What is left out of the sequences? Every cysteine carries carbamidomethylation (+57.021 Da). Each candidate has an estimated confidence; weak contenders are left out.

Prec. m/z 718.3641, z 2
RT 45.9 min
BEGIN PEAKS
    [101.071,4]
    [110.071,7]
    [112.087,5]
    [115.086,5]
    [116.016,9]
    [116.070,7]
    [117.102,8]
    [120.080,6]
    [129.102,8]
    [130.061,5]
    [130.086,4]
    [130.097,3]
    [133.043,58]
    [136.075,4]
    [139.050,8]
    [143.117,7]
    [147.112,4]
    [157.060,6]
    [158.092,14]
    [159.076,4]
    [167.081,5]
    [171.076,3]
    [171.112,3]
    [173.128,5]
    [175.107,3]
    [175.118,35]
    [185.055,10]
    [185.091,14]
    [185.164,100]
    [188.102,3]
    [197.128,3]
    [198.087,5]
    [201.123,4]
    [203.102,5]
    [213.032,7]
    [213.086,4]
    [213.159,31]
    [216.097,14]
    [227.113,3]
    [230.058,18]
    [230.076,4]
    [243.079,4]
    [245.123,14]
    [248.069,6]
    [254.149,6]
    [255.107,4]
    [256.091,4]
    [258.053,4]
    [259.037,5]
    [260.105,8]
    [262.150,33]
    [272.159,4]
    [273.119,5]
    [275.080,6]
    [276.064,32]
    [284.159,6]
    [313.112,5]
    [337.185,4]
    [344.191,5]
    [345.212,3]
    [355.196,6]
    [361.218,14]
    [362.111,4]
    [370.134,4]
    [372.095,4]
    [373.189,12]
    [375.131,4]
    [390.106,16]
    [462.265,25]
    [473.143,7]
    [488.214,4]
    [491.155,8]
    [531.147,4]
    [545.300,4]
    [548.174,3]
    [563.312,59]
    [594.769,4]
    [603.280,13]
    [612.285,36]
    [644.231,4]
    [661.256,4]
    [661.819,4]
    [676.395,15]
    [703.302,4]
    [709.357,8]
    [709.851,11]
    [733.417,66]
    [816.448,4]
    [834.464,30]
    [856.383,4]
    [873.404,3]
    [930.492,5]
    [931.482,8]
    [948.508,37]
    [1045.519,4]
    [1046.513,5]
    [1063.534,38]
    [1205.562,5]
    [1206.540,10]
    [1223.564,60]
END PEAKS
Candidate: IVCDNTGITTVSR
Reliability: 99%
Precursor error: -0.0 ppm | Matched intensity: 81% | Bonds covered: 12 of 12 | Neutral mass: 1434.714 Da
Fragment assignments:
112.087	immonium R-NH3
133.043	immonium C(cam)
143.117	int. GI-CO
158.092	y(1)-NH3
159.076	int. TG
171.112	int. GI
173.128	int. TV-CO
175.107	int. TT-CO
175.118	y(1)
185.091	int. TT-H2O
185.164	a(2)
188.102	int. NT-CO
198.087	int. NT-H2O
201.123	int. TV
203.102	int. TT
213.159	b(2)
216.097	int. NT
230.076	int. DN
245.123	y(2)-NH3
248.069	int. CD-CO
254.149	int. TGI-H2O
255.107	int. NTG-H2O
260.105	int. VC
262.150	y(2)
272.159	int. TGI
273.119	int. NTG
276.064	int. CD
344.191	y(3)-NH3
361.218	y(3)
373.189	b(3)
375.131	int. VCD
390.106	int. CDN
462.265	y(4)
488.214	b(4)
491.155	int. CDNT
545.300	y(5)-H2O
563.312	y(5)
603.280	y(11)-H2O^2
612.285	y(11)^2
661.819	y(12)^2
676.395	y(6)
703.302	b(6)
709.357	p-H2O^2
709.851	p-NH3^2
733.417	y(7)
816.448	y(8)-H2O
834.464	y(8)
856.383	b(8)-NH3
873.404	b(8)
930.492	y(9)-H2O
931.482	y(9)-NH3
948.508	y(9)
1045.519	y(10)-H2O
1046.513	y(10)-NH3
1063.534	y(10)
1205.562	y(11)-H2O
1206.540	y(11)-NH3
1223.564	y(11)

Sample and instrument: The protease here was trypsin. The instrument in this experiment was Q Exactive; ions were fragmented by HCD.